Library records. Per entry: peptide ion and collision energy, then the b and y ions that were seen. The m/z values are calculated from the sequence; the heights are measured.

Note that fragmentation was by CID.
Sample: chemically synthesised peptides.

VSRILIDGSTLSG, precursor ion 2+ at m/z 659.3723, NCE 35
pic 276.155 / 5 [y3]
pic 341.734 / 6 [b6^2]
pic 343.209 / 5 [b3]
pic 377.203 / 4 [y4]
pic 399.248 / 3 [b7^2]
pic 456.293 / 12 [b4]
pic 464.235 / 5 [y5]
pic 471.274 / 2 [b9^2]
pic 521.257 / 7 [y6]
pic 521.798 / 36 [b10^2]
pic 566.322 / 21 [y11^2]
pic 569.377 / 100 [b5]
pic 578.340 / 45 [b11^2]
pic 609.838 / 12 [y12^2]
pic 621.856 / 84 [b12^2]
pic 636.284 / 79 [y7]
pic 682.461 / 49 [b6]
pic 749.368 / 18 [y8]
pic 797.488 / 30 [b7]
pic 854.509 / 9 [b8]
pic 862.452 / 5 [y9]
pic 941.541 / 18 [b9]
pic 975.536 / 9 [y10]
pic 1042.589 / 32 [b10]
pic 1131.637 / 2 [y11]
pic 1155.673 / 27 [b11]

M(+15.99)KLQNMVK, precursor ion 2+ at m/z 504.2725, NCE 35
pic 147.113 / 5 [y1]
pic 246.181 / 9 [y2]
pic 259.144 / 5 [b4^2]
pic 276.138 / 35 [b2]
pic 377.222 / 5 [y3]
pic 381.685 / 7 [b6^2]
pic 389.222 / 23 [b3]
pic 430.755 / 2 [y7^2]
pic 431.220 / 5 [b7^2]
pic 491.265 / 42 [y4]
pic 517.280 / 44 [b4]
pic 619.323 / 47 [y5]
pic 631.323 / 5 [b5]
pic 732.407 / 100 [y6]
pic 762.364 / 14 [b6]
pic 860.502 / 7 [y7]
pic 861.432 / 35 [b7]

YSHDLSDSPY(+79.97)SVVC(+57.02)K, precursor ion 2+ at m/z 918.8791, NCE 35
pic 307.143 / 4 [y2]
pic 388.162 / 2 [b3]
pic 406.212 / 6 [y3]
pic 453.185 / 8 [b8^2]
pic 501.712 / 7 [b9^2]
pic 503.188 / 16 [b4]
pic 505.280 / 8 [y4]
pic 510.217 / 2 [y8^2]
pic 592.312 / 22 [y5]
pic 616.273 / 23 [b5]
pic 623.227 / 3 [b10^2]
pic 666.743 / 12 [b11^2]
pic 667.789 / 13 [y11^2]
pic 703.305 / 10 [b6]
pic 716.277 / 12 [b12^2]
pic 793.831 / 100 [y13^2]
pic 818.332 / 50 [b7]
pic 835.342 / 11 [y6]
pic 837.347 / 30 [y14^2]
pic 845.826 / 24 [b14^2]
pic 905.364 / 18 [b8]
pic 932.395 / 27 [y7]
pic 1002.416 / 2 [b9]
pic 1019.427 / 64 [y8]
pic 1134.454 / 18 [y9]
pic 1221.486 / 57 [y10]
pic 1245.446 / 11 [b10]
pic 1332.478 / 3 [b11]
pic 1334.570 / 21 [y11]
pic 1431.546 / 8 [b12]
pic 1449.597 / 23 [y12]
pic 1530.615 / 17 [b13]
pic 1690.646 / 4 [b14]

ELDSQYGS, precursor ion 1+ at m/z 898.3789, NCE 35
pic 326.135 / 2 [y3]
pic 358.161 / 3 [b3]
pic 445.193 / 3 [b4]
pic 454.193 / 9 [y4]
pic 541.225 / 6 [y5]
pic 573.251 / 40 [b5]
pic 656.252 / 9 [y6]
pic 736.315 / 100 [b6]
pic 769.336 / 2 [y7]
pic 793.336 / 39 [b7]

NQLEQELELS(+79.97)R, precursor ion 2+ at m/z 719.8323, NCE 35
pic 243.109 / 41 [b2]
pic 342.117 / 25 [y2]
pic 356.193 / 50 [b3]
pic 413.689 / 1 [y6^2]
pic 455.201 / 25 [y3]
pic 485.235 / 42 [b4]
pic 542.240 / 2 [y8^2]
pic 584.244 / 20 [y4]
pic 598.782 / 7 [y9^2]
pic 613.294 / 20 [b5]
pic 662.811 / 100 [y10^2]
pic 697.328 / 42 [y5]
pic 742.337 / 19 [b6]
pic 826.371 / 24 [y6]
pic 855.421 / 40 [b7]
pic 954.429 / 21 [y7]
pic 984.463 / 30 [b8]
pic 1083.472 / 59 [y8]
pic 1097.547 / 28 [b9]
pic 1196.556 / 72 [y9]

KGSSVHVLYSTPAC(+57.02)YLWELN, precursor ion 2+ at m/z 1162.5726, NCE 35
pic 459.256 / 2 [b5]
pic 561.267 / 3 [y4]
pic 596.315 / 4 [b6]
pic 674.351 / 1 [y5]
pic 695.383 / 14 [b7]
pic 808.468 / 20 [b8]
pic 825.901 / 3 [b15^2]
pic 837.414 / 2 [y6]
pic 882.443 / 15 [b16^2]
pic 971.531 / 25 [b9]
pic 975.483 / 30 [b17^2]
pic 997.445 / 2 [y7]
pic 1026.498 / 3 [y17^2]
pic 1040.004 / 66 [b18^2]
pic 1058.563 / 12 [b10]
pic 1070.014 / 3 [y18^2]
pic 1096.546 / 100 [b19^2]
pic 1098.525 / 6 [y19^2]
pic 1165.535 / 2 [y9]
pic 1256.663 / 1 [b12]
pic 1266.582 / 5 [y10]
pic 1327.700 / 6 [b13]
pic 1353.614 / 5 [y11]
pic 1487.731 / 4 [b14]
pic 1516.678 / 5 [y12]
pic 1629.762 / 5 [y13]
pic 1650.794 / 6 [b15]
pic 1763.879 / 12 [b16]
pic 1865.889 / 2 [y15]
pic 1949.958 / 2 [b17]

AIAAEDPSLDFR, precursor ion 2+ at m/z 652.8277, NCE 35
pic 185.128 / 3 [b2]
pic 256.166 / 19 [b3]
pic 322.187 / 21 [y2]
pic 327.203 / 16 [b4]
pic 367.695 / 5 [y6^2]
pic 425.209 / 3 [y7^2]
pic 437.214 / 14 [y3]
pic 456.245 / 27 [b5]
pic 489.730 / 5 [y8^2]
pic 525.249 / 4 [y9^2]
pic 550.298 / 9 [y4]
pic 560.767 / 73 [y10^2]
pic 571.272 / 52 [b6]
pic 617.309 / 9 [y11^2]
pic 637.330 / 19 [y5]
pic 734.383 / 100 [y6]
pic 755.357 / 6 [b8]
pic 849.410 / 76 [y7]
pic 868.441 / 9 [b9]
pic 978.453 / 55 [y8]
pic 983.468 / 17 [b10]
pic 1049.490 / 32 [y9]
pic 1120.527 / 44 [y10]
pic 1130.536 / 5 [b11]

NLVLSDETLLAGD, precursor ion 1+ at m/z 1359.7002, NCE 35
pic 771.388 / 2 [b7]
pic 833.389 / 1 [y8]
pic 872.436 / 6 [b8]
pic 920.421 / 2 [y9]
pic 985.520 / 28 [b9]
pic 1033.505 / 3 [y10]
pic 1098.604 / 60 [b10]
pic 1132.573 / 1 [y11]
pic 1169.641 / 100 [b11]
pic 1226.663 / 27 [b12]

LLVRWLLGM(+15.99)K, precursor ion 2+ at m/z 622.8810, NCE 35
pic 227.175 / 7 [b2]
pic 289.173 / 5 [y5^2]
pic 294.148 / 7 [y2]
pic 326.244 / 4 [b3]
pic 351.170 / 30 [y3]
pic 382.212 / 4 [y6^2]
pic 391.258 / 2 [b6^2]
pic 447.800 / 5 [b7^2]
pic 460.263 / 9 [y7^2]
pic 464.254 / 34 [y4]
pic 476.311 / 12 [b8^2]
pic 482.345 / 20 [b4]
pic 509.797 / 36 [y8^2]
pic 549.828 / 23 [b9^2]
pic 566.339 / 46 [y9^2]
pic 577.338 / 46 [y5]
pic 668.424 / 21 [b5]
pic 763.417 / 20 [y6]
pic 781.508 / 50 [b6]
pic 894.592 / 100 [b7]
pic 919.518 / 7 [y7]
pic 951.614 / 32 [b8]
pic 1018.587 / 12 [y8]
pic 1098.649 / 45 [b9]
pic 1131.671 / 4 [y9]

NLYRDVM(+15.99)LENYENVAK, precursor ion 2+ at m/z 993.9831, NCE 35
pic 431.261 / 29 [y4]
pic 575.782 / 14 [b9^2]
pic 662.326 / 71 [b5]
pic 663.324 / 29 [y11^2]
pic 714.335 / 29 [b11^2]
pic 723.367 / 43 [y6]
pic 761.394 / 43 [b6]
pic 778.856 / 29 [b12^2]
pic 837.410 / 57 [y7]
pic 880.420 / 43 [y14^2]
pic 885.412 / 100 [b14^2]
pic 908.429 / 71 [b7]
pic 920.930 / 29 [b15^2]
pic 936.962 / 29 [y15^2]
pic 966.453 / 100 [y8]
pic 1021.514 / 43 [b8]
pic 1079.537 / 29 [y9]
pic 1150.556 / 86 [b9]
pic 1226.572 / 14 [y10]
pic 1264.599 / 43 [b10]
pic 1325.641 / 29 [y11]
pic 1427.662 / 29 [b11]
pic 1440.667 / 14 [y12]
pic 1556.705 / 71 [b12]
pic 1670.748 / 29 [b13]
pic 1769.816 / 29 [b14]
pic 1840.853 / 29 [b15]

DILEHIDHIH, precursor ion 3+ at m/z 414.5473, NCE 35
pic 156.077 / 1 [y1]
pic 229.118 / 6 [b2]
pic 386.198 / 3 [y6^2]
pic 450.720 / 6 [y7^2]
pic 507.262 / 100 [y8^2]

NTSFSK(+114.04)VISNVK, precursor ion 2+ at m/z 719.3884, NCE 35
pic 216.098 / 8 [b2]
pic 246.181 / 9 [y2]
pic 303.130 / 4 [b3]
pic 360.224 / 19 [y3]
pic 390.188 / 1 [b6^2]
pic 439.722 / 1 [b7^2]
pic 447.256 / 100 [y4]
pic 450.198 / 4 [b4]
pic 451.277 / 3 [y7^2]
pic 494.793 / 8 [y8^2]
pic 496.264 / 1 [b8^2]
pic 537.230 / 4 [b5]
pic 539.780 / 3 [b9^2]
pic 560.340 / 60 [y5]
pic 568.327 / 12 [y9^2]
pic 596.801 / 2 [b10^2]
pic 611.843 / 58 [y10^2]
pic 646.336 / 7 [b11^2]
pic 659.409 / 48 [y6]
pic 662.367 / 95 [y11^2]
pic 779.368 / 12 [b6]
pic 878.437 / 25 [b7]
pic 901.547 / 20 [y7]
pic 988.579 / 56 [y8]
pic 991.521 / 54 [b8]
pic 1078.553 / 15 [b9]
pic 1135.647 / 32 [y9]
pic 1192.596 / 5 [b10]
pic 1222.679 / 26 [y10]
pic 1291.664 / 17 [b11]

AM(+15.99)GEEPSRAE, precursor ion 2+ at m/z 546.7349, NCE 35
pic 219.098 / 24 [y2]
pic 276.101 / 7 [b3]
pic 280.145 / 1 [y5^2]
pic 375.199 / 3 [y3]
pic 405.144 / 19 [b4]
pic 437.699 / 8 [y8^2]
pic 462.231 / 4 [y4]
pic 473.208 / 30 [b9^2]
pic 511.216 / 22 [y9^2]
pic 534.186 / 33 [b5]
pic 559.283 / 100 [y5]
pic 631.239 / 4 [b6]
pic 688.326 / 41 [y6]
pic 817.369 / 7 [y7]
pic 874.390 / 95 [y8]
pic 945.409 / 2 [b9]